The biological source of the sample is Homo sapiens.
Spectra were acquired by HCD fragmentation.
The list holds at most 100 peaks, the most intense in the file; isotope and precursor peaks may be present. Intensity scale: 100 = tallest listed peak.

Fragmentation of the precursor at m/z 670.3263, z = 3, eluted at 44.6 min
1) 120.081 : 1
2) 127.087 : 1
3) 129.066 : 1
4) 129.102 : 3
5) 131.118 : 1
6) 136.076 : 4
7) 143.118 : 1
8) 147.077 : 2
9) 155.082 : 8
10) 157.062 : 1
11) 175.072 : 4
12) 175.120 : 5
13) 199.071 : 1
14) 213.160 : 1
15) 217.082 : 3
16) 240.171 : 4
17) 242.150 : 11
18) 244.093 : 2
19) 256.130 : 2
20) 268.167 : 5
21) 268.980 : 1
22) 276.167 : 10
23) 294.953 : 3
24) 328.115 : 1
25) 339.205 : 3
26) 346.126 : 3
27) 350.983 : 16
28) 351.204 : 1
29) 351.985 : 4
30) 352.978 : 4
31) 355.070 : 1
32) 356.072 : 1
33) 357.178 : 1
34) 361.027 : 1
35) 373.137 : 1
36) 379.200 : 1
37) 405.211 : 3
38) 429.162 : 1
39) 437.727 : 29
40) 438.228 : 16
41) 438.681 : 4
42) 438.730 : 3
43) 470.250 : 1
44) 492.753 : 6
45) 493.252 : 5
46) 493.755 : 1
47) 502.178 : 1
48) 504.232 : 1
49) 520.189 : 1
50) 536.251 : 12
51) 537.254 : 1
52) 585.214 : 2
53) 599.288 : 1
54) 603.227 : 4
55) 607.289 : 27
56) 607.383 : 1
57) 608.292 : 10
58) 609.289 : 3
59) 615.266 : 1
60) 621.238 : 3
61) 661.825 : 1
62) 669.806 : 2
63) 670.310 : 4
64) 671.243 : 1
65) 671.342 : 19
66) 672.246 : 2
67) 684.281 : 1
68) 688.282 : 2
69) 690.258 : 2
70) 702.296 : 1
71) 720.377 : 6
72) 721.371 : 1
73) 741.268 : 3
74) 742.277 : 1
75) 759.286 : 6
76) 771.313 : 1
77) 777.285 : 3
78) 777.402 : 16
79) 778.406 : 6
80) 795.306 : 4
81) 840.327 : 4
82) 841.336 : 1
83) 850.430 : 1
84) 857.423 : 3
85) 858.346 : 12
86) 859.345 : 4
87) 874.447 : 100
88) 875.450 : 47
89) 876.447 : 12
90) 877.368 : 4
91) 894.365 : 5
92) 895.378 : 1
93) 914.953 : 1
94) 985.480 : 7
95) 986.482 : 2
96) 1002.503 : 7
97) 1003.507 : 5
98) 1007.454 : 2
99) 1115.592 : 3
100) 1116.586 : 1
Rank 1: SSSEETSSVLQPGIAMETR 0.99
Monoisotopic mass: 2007.9419 Da | Precursor error: +7.5 ppm | Matched intensity: 71% | Backbone bonds with an ion: 13 of 18 | Protein: Cyclic nucleotide-gated channel alpha-3 (CNGA3, Q16281)
Fragment ions: 175.12 -> y1, 276.17 -> y2, 405.21 -> y3, 536.25 -> y4, 607.29 -> y5, 720.38 -> y6, 874.45 -> y8, 437.73 -> y8++, 1002.50 -> y9, 1115.59 -> y10, 175.07 -> b2, 520.19 -> b5, 621.24 -> b6, 795.31 -> b8, 894.37 -> b9, 1007.45 -> b10, 857.42 -> y8-NH3, 985.48 -> y9-NH3, 492.75 -> y9-H2O++, 157.06 -> b2-H2O, 244.09 -> b3-H2O, 373.14 -> b4-H2O, 502.18 -> b5-H2O, 603.23 -> b6-H2O, 690.26 -> b7-H2O, 777.29 -> b8-H2O, 147.08 -> a2, 127.09 -> int(PG-CO), 155.08 -> int(PG), 199.07 -> int(SE-H2O), 213.16 -> int(VL), 217.08 -> int(SE), 242.15 -> int(LQ), 268.17 -> int(PGI), 328.12 -> int(SEE-H2O), 339.21 -> int(LQP), 346.13 -> int(SEE), 599.29 -> int(PGIAME), 438.23 -> y8++ 13C, 438.73 -> y8++ 13C2, 493.25 -> y9-H2O++ 13C, 493.76 -> y9-H2O++ 13C2, 537.25 -> y4 13C, 608.29 -> y5 13C, 875.45 -> y8 13C, 876.45 -> y8 13C2, 986.48 -> y9-NH3 13C, 1003.51 -> y9 13C, 1116.59 -> y10 13C